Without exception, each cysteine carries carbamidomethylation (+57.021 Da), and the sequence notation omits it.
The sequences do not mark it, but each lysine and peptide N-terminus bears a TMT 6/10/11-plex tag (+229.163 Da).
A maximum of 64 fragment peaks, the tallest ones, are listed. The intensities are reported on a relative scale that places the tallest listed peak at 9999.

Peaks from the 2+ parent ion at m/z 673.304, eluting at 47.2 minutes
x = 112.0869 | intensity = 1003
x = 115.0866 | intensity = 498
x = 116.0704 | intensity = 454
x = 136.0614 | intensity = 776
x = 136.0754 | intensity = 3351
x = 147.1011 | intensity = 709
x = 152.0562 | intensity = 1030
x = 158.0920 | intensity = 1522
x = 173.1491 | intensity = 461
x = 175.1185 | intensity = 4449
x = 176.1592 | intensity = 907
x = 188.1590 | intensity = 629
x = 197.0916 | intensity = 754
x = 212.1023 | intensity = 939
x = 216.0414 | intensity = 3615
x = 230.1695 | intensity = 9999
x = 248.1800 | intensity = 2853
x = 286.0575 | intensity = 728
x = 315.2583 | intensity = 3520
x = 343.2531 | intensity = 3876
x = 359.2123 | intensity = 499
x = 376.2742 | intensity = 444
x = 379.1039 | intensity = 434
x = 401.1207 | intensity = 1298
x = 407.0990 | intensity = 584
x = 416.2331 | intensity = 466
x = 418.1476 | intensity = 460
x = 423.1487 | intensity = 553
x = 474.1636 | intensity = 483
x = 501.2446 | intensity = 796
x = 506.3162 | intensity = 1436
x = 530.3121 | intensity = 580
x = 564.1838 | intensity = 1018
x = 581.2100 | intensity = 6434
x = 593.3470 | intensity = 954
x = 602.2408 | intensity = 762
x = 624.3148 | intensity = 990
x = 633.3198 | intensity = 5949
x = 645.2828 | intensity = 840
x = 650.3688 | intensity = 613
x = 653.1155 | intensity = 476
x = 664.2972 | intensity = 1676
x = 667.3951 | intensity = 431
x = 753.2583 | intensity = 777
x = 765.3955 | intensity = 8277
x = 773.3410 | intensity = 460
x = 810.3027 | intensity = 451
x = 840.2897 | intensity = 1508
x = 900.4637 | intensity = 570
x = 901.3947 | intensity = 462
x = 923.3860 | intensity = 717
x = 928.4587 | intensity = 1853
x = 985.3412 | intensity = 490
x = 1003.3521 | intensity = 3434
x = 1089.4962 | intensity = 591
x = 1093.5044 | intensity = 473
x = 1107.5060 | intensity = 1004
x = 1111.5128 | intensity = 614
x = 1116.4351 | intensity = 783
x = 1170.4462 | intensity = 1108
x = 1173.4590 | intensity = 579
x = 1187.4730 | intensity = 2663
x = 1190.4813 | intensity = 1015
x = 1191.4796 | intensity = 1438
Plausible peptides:
  IYSGDYY[+79.9663]R: likely
  LYSGDYY[+79.9663]R: unlikely
The sequence fits with Ile and with Leu.
Observed mass: 1344.593 Da
Peak labels (top candidate): cleaved tag = 230.1695, b5 = 765.3955, y3 = 581.2100, y1 = 175.1185, b1 = 343.2531, immonium Y(ph) = 216.0414, a1 = 315.2583, y7 = 1003.3521, immonium Y = 136.0754, b6 = 928.4587, precursor-H2O 2+ = 664.2972, y1-NH3 = 158.0920, y6 = 840.2897, b2 = 506.3162, y2-NH3 = 401.1207, y3-NH3 = 564.1838, immonium R-NH3 = 112.0869, precursor-H3PO4 2+ = 624.3148, b3 = 593.3470, y5 = 753.2583, b4 = 650.3688, internal YY[+79.9663] = 407.0990, a6 = 900.4637, internal YSGD = 423.1487, y7-H2O = 985.3412, y2 = 418.1476, internal YY[+79.9663]-CO = 379.1039

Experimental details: The sample originates from Homo sapiens. Recorded for this sample: strain: patient-derived xenograft line GBM12; material: glioblastoma xenograft tumour tissue; health: glioblastoma; method: TMT5plex labelling. Proteins were subjected to digestion with trypsin. Fragmentation technique: HCD.